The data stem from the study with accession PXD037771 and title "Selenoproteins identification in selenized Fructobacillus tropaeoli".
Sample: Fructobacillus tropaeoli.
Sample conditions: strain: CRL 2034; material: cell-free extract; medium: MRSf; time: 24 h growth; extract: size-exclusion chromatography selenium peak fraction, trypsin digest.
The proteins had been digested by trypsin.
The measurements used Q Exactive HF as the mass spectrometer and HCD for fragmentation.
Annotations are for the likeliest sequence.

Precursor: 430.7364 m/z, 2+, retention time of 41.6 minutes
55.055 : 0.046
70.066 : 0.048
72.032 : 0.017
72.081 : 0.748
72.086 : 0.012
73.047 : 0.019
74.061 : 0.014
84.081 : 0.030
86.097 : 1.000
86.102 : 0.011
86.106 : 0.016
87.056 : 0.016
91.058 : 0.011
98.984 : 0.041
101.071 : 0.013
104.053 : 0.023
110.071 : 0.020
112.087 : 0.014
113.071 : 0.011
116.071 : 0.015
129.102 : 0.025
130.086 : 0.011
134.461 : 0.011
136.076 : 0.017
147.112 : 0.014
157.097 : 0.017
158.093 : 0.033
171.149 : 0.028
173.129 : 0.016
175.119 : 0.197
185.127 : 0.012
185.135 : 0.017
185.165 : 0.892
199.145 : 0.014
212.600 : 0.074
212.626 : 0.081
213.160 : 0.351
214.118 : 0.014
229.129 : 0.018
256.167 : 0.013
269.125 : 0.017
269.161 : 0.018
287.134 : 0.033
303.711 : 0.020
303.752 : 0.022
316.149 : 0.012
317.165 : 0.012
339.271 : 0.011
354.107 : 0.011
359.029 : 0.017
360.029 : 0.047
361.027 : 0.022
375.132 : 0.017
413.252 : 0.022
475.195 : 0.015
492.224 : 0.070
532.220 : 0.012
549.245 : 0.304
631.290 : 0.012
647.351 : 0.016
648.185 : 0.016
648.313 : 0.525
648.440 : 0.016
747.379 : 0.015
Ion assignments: immonium V = 72.081, immonium L/I = 86.097, immonium M = 104.053, immonium R-NH3 = 112.087, internal VG-CO = 129.102, internal VG = 157.097, y1-NH3 = 158.093, internal VV-CO = 171.149, y1 = 175.119, a2 = 185.165, internal VV = 199.145, b2 = 213.160, internal VGG = 214.118, internal VVG = 256.167, y2-NH3 = 287.134, y6-NH3(2+) = 316.149, internal GGME = 375.132, y4-NH3 = 475.195, y4 = 492.224, y5-NH3 = 532.220, y5 = 549.245, y6-NH3 = 631.290, y6 = 648.313, y7 = 747.379
Sequences that fit:
#1 LVVGGMER (confidence 0.99)
PTMs: none
Bond coverage: 5 of 7
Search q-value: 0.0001
From protein: Lysine--tRNA ligase (lysS, A0ABN9YSJ0)
Position in protein: 239-246
Organism: Fructobacillus tropaeoli